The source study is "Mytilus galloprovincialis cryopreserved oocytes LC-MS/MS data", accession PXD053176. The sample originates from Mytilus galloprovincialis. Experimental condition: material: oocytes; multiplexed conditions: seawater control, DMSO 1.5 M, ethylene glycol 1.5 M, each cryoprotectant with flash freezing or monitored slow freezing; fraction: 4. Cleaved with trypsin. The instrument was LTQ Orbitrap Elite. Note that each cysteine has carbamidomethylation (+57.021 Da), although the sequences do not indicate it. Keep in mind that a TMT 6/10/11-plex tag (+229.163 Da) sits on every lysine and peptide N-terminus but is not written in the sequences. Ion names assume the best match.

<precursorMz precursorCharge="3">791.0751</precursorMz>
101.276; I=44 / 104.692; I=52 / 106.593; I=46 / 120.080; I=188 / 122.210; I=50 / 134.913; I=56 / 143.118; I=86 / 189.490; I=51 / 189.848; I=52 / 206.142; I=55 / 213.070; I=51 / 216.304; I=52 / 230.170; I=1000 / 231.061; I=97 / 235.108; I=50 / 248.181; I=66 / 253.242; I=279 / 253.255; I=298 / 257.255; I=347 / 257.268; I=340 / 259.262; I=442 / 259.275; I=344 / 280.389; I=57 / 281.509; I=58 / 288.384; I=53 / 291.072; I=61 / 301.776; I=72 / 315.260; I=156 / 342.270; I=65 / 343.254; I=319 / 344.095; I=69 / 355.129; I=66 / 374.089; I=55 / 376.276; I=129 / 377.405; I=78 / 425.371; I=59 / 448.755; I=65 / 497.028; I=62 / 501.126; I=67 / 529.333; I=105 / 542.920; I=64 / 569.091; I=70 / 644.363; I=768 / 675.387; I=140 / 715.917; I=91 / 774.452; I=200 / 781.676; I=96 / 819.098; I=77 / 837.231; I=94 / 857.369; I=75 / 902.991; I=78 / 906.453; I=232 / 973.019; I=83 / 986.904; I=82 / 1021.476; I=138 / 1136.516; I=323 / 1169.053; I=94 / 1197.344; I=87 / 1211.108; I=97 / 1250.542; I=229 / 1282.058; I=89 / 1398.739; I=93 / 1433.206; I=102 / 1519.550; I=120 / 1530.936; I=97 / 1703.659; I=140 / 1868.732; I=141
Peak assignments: 376.28: y1+ +K, 343.25: b1+ +I, 529.33: b2+ +W, 644.36: b3+ +D, 906.45: b5+ +FD, 1021.48: b6+ +D, 1136.52: b7+ +D, 1250.54: b8+ +N, 675.39: y4-CH4SO+, 774.45: y5-CH4SO+, 315.26: a1+, 120.08: F immonium, 230.17: whole tag
Proposed peptides:
  IWDFDDDNIGIVDTM[+15.9949]K	fairly confident, 90%
PTMs: oxidation on M15 | Molecular formula: C100[13C]8H165N21[15N]2O34S | Calculated mass: 2370.1819 Da | Error: +9.1 ppm | Matched intensity: 41% | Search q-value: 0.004 | Peptide ends: one end was not made by the enzyme